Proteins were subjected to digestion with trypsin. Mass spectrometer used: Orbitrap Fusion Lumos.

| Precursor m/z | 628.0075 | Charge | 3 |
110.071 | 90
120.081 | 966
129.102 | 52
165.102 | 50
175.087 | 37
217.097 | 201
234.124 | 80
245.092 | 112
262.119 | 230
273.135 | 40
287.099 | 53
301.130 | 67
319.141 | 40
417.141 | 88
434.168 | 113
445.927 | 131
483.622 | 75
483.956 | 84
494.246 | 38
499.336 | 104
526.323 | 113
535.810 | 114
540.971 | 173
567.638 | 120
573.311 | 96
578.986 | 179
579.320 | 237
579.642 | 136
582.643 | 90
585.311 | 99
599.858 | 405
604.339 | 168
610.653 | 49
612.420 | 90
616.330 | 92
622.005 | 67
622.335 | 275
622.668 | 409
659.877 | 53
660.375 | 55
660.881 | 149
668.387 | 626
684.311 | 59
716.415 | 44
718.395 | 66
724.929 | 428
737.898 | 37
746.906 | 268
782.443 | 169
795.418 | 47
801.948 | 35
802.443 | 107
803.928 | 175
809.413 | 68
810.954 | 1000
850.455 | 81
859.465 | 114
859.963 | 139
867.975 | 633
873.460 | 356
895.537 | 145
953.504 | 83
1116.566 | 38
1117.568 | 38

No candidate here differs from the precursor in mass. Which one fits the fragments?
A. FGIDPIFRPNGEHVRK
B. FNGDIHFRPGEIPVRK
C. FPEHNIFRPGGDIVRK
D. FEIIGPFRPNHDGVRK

B, i.e. FNGDIHFRPGEIPVRK.

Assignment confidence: 0.99
Interpreted peaks: {"y14++": 810.954, "imm(F)": 120.081, "y15++": 867.975, "y11++": 668.387, "y12++": 724.929, "parent-NH3+++ isotope": 622.668, "y10++": 599.858, "parent-NH3+++": 622.335, "y15+++ isotope": 579.320, "b2+": 262.119, "y15+++": 578.986, "y14+++": 540.971, "y13++": 782.443, "y8+": 895.537, "y9++": 526.323, "b4+": 434.168, "b2-NH3+": 245.092, "y14-NH3++": 802.443, "y4+": 499.336, "imm(H)": 110.071, "y5+": 612.420, "b4-NH3+": 417.141, "a2+": 234.124, "parent-H2O+++": 622.005, "b3-H2O+": 301.130, "b6+": 684.311, "y11-NH3++ isotope": 660.375, "internal NGD": 287.099, "y11-NH3++": 659.877, "y1-H2O+": 129.102, "y12-NH3++": 716.415, "b3+": 319.141, "b8++": 494.246, "y14-H2O++": 801.948}